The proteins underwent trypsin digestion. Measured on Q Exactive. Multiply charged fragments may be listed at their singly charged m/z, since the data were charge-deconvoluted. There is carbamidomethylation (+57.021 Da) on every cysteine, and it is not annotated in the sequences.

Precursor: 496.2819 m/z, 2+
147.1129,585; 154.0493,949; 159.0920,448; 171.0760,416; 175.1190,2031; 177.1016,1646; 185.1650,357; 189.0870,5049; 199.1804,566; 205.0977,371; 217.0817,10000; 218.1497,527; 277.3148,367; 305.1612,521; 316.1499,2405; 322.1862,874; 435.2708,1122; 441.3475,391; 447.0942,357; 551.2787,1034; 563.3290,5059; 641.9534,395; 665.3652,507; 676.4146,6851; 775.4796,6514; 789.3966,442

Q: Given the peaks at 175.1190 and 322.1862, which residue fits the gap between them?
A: It works out to 147.0672, which fits phenylalanine (F) (residue mass 147.0684).

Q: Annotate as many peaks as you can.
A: 175.1190 (y1 +R); 322.1862 (y2 +F); 435.2708 (y3 +L); 563.3290 (y4 +Q); 676.4146 (y5 +L); 775.4796 (y6 +V); 217.0817 (b2 +SE); 316.1499 (b3 +V); 305.1612 (y2-NH3); 189.0870 (a2)

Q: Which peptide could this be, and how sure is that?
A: SEVLQLFR (0.99)